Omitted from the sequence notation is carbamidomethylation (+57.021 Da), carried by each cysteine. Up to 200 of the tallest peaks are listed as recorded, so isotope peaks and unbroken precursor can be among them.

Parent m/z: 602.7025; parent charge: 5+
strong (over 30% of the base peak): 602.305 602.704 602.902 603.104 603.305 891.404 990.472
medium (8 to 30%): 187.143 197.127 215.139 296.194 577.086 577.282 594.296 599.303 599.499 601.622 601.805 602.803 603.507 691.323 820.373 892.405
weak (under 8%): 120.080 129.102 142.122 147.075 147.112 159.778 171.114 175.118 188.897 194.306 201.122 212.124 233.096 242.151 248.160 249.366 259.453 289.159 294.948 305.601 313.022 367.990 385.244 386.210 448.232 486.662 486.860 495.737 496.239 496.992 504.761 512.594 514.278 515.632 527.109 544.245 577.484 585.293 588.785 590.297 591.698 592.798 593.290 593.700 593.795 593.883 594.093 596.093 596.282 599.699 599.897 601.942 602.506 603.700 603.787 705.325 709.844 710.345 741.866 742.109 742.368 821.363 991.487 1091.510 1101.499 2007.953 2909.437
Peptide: [+43.0058]-KSCQFVAVRRDTGEKLTVAENEAETK (0.90)
Elemental formula: C125H209N39O45S; Mass error: -7.4 ppm; Share of listed intensity explained: 68%; Bonds covered: 9 of 25; Protein: Bifunctional glutamate/proline--tRNA ligase (EPRS1, P07814); Position in protein: 1375-1400; Measured neutral mass: 3008.476 Da; Residues whose order the peaks leave open: K1-L16, A23-E24
Marked peaks: imm. F at 120.08; y1-H2O at 129.10; y1 at 147.11; VA internal at 171.11; LT-CO internal at 187.14; LT-H2O internal at 197.13; TV internal at 201.12; LT internal at 215.14; y2 at 248.16; LTVA internal at 385.24; y4 at 448.23; y9++ at 495.74; y9++ isotope at 496.24; y5 at 577.28; y11-NH3++ at 594.30; p-NH3^5 at 599.30; p-NH3^5 isotope at 599.50; p-NH3^5 2nd isotope at 599.70; p-NH3^5 3rd isotope at 599.90; p^5 at 602.70; p^5 isotope at 602.90; p^5 2nd isotope at 603.10; p^5 3rd isotope at 603.31; y6 at 691.32; y7 at 820.37; y8 at 891.40; y8 isotope at 892.41; y9 at 990.47; y10 at 1091.51

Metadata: The sample analysed here came from Homo sapiens. MS/MS fragmentation: HCD.